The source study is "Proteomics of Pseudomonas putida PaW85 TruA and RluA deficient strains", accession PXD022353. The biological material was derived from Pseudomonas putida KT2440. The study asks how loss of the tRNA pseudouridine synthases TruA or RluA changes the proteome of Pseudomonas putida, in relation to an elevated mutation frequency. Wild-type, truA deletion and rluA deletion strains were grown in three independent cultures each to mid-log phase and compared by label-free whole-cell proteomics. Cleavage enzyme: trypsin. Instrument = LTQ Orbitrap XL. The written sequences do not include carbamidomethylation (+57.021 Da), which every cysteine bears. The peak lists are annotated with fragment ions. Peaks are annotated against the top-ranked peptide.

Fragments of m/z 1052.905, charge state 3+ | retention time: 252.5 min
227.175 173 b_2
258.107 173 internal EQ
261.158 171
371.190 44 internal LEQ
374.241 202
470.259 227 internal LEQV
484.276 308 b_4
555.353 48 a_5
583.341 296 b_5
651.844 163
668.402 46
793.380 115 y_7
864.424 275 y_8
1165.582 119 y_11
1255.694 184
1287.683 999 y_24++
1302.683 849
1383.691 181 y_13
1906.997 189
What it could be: {"ILEQVPLDTLKPAQQVFASTLAAELAM[Oxidation]SR": 0.90}
Modified residues: oxidation on M27 | Chemical formula: C140H234N36O44S | Share of listed intensity explained: 62% | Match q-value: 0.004 | Source protein: Lipoprotein (PP_1325, Q88N87) | Position in protein: 78-106 | Precursor neutral mass: 3155.693 Da